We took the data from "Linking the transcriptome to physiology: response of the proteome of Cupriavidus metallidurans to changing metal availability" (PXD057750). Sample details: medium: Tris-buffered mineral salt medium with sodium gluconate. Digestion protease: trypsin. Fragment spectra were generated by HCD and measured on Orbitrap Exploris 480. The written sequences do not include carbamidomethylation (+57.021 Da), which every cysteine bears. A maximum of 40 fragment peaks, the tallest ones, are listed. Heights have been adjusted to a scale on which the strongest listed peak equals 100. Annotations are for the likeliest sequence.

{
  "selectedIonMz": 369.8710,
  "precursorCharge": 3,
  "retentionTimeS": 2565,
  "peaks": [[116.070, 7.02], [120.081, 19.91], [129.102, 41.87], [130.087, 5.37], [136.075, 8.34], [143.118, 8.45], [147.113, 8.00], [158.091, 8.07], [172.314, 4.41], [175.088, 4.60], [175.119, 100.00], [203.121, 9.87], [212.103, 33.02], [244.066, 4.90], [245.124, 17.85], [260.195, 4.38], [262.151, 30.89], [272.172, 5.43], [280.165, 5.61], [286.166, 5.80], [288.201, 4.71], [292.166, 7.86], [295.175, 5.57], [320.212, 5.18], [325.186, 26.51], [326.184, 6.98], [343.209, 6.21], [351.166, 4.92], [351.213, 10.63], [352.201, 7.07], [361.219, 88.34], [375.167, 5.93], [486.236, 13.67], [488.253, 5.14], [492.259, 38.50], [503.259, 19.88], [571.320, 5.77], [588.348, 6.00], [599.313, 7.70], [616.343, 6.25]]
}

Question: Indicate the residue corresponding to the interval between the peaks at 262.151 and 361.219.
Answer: Difference 99.068, in line with valine (V) (residue mass 99.068).

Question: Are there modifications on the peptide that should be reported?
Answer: No modification to report.

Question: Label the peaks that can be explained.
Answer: immonium Y = 136.075, y1-NH3 = 158.091, y1 = 175.119, PN internal = 212.103, y2-NH3 = 245.124, y2 = 262.151, b2 = 292.166, PNL internal = 325.186, y3-H2O = 343.209, y3 = 361.219, YPN internal = 375.167, b4-NH3 = 486.236, YPNL internal = 488.253, y4 = 492.259, b4 = 503.259, a5 = 588.348, b5-NH3 = 599.313, b5 = 616.343

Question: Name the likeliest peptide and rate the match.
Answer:
1. KYPNLMVSR - confident

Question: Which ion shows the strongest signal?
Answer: Ion: y1. m/z: 175.119. Corresponds to the last residue (R), charge 1+.